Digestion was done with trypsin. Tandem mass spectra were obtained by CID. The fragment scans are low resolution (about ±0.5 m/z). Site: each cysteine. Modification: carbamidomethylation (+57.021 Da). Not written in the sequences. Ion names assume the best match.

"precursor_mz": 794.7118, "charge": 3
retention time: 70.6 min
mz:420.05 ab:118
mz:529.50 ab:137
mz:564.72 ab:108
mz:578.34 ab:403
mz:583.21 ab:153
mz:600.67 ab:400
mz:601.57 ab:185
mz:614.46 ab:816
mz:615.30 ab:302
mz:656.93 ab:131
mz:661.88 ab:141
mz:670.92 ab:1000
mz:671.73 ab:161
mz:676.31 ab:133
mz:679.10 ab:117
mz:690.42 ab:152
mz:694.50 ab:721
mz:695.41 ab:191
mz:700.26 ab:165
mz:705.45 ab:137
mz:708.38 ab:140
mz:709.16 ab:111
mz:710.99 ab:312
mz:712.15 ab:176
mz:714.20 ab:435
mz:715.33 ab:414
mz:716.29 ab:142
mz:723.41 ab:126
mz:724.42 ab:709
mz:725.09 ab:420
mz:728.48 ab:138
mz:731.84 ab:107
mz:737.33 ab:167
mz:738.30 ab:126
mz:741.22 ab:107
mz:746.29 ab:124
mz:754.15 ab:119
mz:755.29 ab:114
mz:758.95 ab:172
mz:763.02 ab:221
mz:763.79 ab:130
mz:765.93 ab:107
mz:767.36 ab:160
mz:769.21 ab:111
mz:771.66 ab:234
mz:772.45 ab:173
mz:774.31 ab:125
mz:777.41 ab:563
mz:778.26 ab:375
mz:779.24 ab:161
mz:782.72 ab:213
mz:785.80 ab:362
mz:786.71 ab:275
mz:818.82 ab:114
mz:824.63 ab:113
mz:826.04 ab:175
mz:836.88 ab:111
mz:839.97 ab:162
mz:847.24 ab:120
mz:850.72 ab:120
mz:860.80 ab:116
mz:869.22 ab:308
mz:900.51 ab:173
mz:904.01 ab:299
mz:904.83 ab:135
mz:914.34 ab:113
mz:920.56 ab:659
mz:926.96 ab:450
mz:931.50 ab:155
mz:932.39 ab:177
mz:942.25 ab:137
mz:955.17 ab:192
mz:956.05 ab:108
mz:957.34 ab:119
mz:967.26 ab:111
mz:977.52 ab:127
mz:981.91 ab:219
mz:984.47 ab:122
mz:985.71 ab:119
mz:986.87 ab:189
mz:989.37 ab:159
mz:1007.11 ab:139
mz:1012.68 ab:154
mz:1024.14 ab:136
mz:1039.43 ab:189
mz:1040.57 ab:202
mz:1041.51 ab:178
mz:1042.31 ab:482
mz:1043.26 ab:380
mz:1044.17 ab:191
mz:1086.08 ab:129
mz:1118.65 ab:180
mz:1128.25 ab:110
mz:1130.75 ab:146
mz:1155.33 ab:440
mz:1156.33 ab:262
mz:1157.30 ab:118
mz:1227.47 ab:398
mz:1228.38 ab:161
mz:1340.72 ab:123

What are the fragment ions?
y4 at 420.05; y5 +Y at 583.21; y6 +Q at 710.99; y8 +DE at 955.17; y9 +S at 1042.31; y10 +I at 1155.33; y10++ at 578.34; y13++ +HAV at 731.84; y16++ +AWS at 904.01; b8 at 920.56; b10++ +HA at 564.72; b11 +V at 1227.47; b11++ at 614.46; b12 +I at 1340.72; b12++ at 670.92; b13++ +S at 714.20; b16++ +DEQ at 900.51; b17++ +Y at 981.91; b20++ +DSA at 1118.65; b18++ or b9-H2O at 1039.43; y6 13C at 712.15; y8 13C at 956.05; y9 13C at 1043.26; y10 13C at 1156.33; b11 13C at 1228.38

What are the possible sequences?
GLLEYAWSHAVISDEQYDSAK
Est. probability: 0.99
Other candidates: none found